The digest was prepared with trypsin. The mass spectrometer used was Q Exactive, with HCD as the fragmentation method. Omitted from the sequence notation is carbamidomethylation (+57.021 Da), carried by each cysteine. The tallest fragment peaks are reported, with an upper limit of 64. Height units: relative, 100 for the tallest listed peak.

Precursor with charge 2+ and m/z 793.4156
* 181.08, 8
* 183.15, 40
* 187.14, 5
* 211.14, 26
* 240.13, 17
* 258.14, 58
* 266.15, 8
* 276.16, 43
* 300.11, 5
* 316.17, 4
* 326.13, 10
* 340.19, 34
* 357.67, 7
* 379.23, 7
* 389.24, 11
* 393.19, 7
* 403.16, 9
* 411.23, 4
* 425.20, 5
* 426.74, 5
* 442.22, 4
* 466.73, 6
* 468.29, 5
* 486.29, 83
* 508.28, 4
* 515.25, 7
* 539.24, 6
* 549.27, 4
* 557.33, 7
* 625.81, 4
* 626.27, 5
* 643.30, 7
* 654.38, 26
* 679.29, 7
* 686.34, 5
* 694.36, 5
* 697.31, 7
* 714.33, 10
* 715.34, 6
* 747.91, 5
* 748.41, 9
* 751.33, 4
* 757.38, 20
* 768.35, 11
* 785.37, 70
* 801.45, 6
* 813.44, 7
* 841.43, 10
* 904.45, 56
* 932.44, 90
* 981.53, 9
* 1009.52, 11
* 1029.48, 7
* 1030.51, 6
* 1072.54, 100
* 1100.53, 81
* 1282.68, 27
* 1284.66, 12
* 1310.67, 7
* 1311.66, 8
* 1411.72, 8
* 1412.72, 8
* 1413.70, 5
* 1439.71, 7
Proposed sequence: (+26.02)-CRVNSAAFPAPIEK - likely
Matched peaks:
1072.54	a10
932.44	b8
486.29	y4
1100.53	b10
785.37	b7
258.14	y2-H2O
904.45	a8
276.16	y2
183.15	int. PI-CO
340.19	int. PIE
1282.68	a12
654.38	y6
211.14	int. PI
757.38	a7
389.24	y3
768.35	b7-NH3
714.33	b6
326.13	b2-NH3
1412.72	a13 M+1
266.15	int. PAP
1311.66	b12 M+1
1411.72	a13
393.19	b7 2+
557.33	y5
1310.67	b12
515.25	b9 2+
1439.71	b13
697.31	b6-NH3
643.30	b5
379.23	int. PAPI
466.73	b8 2+
539.24	b4-NH3
801.45	y7
468.29	y4-H2O
686.34	a6
626.27	b5-NH3
425.20	b3-NH3
508.28	int. PAPIE
316.17	int. AFP
442.22	b3
411.23	int. APIE